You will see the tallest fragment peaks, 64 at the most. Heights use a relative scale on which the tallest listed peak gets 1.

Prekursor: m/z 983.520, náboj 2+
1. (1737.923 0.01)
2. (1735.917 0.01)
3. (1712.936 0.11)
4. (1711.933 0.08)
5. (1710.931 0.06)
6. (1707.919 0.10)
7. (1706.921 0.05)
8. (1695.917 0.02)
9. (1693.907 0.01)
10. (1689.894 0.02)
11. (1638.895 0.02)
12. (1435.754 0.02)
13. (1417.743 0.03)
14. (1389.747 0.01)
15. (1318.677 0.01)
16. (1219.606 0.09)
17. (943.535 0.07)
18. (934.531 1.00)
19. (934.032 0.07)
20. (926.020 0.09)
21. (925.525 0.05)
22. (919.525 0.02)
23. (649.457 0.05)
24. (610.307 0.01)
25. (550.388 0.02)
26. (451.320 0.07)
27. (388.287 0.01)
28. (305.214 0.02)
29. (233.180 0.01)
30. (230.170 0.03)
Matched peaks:
305.214  tag ion
451.320  y1
550.388  y2
610.307  b2-H2O
649.457  y3
934.531  precursor-H3PO4++
1219.606  b8-H3PO4
1318.677  b9-H3PO4
1417.743  b10-H3PO4
Call: (tmtpro)-S(ph)RESLNMDVVK(tmtpro)
Assignment confidence: tentative
Next best: (tmtpro)-SRES(ph)LNMDVVK(tmtpro) [tentative]
The fragments leave the site open.
From protein: Kinesin light chain 1 (Klc1, O88447)

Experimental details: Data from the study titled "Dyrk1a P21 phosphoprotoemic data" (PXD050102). The sample comes from Mus musculus. The study characterises knock-in mice carrying a human autism-linked Dyrk1a frameshift mutation (I48K) and tests whether early chronic lithium treatment rescues their phenotypes. Whole-brain phospho-proteomes were compared between wild-type and mutant mice, vehicle- or lithium-treated, at postnatal day 21. Only two fraction runs are deposited, so each run likely holds several conditions. Conditions of this sample: material: whole brain; time: postnatal day 21; extract: phosphopeptide immunoaffinity enrichment. For digestion, trypsin was used. MS/MS on Orbitrap Fusion, fragmentation by HCD.